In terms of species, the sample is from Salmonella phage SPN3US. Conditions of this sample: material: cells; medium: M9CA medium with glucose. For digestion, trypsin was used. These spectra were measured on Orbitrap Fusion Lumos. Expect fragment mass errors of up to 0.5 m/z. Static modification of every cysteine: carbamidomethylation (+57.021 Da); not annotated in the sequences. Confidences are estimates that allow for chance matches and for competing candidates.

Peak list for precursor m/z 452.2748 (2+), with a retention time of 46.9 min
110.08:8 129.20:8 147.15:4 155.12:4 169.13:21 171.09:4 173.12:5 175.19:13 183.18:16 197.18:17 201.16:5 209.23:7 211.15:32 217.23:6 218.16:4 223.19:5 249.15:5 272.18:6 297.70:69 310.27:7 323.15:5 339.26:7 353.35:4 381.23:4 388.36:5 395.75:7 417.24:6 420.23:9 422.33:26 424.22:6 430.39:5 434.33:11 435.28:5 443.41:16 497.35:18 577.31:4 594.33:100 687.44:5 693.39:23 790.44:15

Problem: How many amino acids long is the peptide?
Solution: 8 amino acid residues.

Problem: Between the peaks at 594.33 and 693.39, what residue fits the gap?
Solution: Observed 99.06, residue mass 99.07, matched to valine (V).

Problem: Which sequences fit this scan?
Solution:
- LPVPPQPR	99%

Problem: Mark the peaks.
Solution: 594.33 y5; 297.70 y5^2; 211.15 b2; 693.39 y6; 497.35 y4; 443.41 p-H2O^2; 183.18 a2; 790.44 y7; 175.19 y1; 310.27 b3; 395.75 y7^2; 272.18 y2; 249.15 y4^2; 577.31 y5-NH3

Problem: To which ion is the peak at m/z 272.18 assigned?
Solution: The ion y2 accounts for m/z 272.18: the last 2 residues (PR), charge 1+.

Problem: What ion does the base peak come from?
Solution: m/z: 594.33 | Ion: y5 | Description: the last 5 residues (PPQPR), charge 1+

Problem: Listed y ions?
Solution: y1, y2, y4, y5, y6 and y7.

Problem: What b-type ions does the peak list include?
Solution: b2 and b3.